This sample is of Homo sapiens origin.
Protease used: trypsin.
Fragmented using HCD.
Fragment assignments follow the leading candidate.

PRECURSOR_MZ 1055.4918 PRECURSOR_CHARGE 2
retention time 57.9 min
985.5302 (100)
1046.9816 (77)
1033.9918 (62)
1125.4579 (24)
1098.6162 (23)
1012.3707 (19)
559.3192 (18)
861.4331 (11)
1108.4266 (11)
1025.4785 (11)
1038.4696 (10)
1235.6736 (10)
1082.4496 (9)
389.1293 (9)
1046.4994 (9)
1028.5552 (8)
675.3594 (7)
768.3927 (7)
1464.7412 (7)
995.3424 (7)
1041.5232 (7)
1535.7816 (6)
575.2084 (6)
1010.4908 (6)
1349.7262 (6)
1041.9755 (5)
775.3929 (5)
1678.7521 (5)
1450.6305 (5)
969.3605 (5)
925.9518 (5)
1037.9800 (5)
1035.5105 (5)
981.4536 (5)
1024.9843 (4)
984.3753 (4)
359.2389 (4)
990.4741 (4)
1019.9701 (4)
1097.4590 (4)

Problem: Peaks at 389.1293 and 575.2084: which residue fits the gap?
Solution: Delta = 186.0791; match: tryptophan (W) (residue mass 186.0793).

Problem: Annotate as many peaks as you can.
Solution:
359.2389  y3 +LAR
559.3192  y5 +AE
775.3929  y7 +TD
985.5302  y9 +PL
1098.6162  y10 +L
1235.6736  y11 +H
1349.7262  y12 +N
675.3594  y12^2
1464.7412  y13 +D
1535.7816  y14 +A
768.3927  y14^2
861.4331  y15^2 +W
925.9518  y16^2 +E
990.4741  y17^2 +E
389.1293  b3 +[Carbamyl]-SEE
575.2084  b4 +W
1012.3707  b8
1125.4579  b9 +L
995.3424  b8-17
1108.4266  b9-17
984.3753  a8
1097.4590  a9
1046.9816  prec-17^2

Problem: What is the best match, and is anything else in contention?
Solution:
1) [Carbamyl]-SEEWADNHLPLTDAELAR	0.99

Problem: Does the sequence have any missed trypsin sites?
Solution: Missed sites: 0.